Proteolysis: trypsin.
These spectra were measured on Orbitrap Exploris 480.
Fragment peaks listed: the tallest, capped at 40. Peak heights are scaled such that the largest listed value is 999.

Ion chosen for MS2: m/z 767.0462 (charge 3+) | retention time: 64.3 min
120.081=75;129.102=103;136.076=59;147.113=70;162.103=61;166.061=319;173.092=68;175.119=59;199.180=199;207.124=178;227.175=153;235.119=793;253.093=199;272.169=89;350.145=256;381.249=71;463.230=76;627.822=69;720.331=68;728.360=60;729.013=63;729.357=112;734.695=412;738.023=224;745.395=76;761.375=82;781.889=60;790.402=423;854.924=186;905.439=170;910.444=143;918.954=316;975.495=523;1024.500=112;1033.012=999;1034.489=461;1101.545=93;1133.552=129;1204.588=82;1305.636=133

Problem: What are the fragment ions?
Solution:
- y_1, 175.12
- y_2, 272.17
- y_5, 745.40
- y_9^2, 627.82
- y_12^2, 790.40
- y_13^2, 854.92
- y_14^2, 918.95
- y_15^2, 975.50
- y_16^2, 1033.01
- y_17^2, 1101.55
- y_17^3, 734.70
- b_2, 235.12
- b_3, 350.15
- b_4, 463.23
- b_6, 720.33
- y_5-17, 728.36
- y_12-17^2, 781.89
- y_14-17^2, 910.44
- y_16-17^2, 1024.50
- a_2, 207.12
- precursor-17^3, 761.38
- internal HD, 253.09

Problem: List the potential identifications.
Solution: PHDIQEPVEC[Carbamidomethyl]LHVWMRPR, probability 99%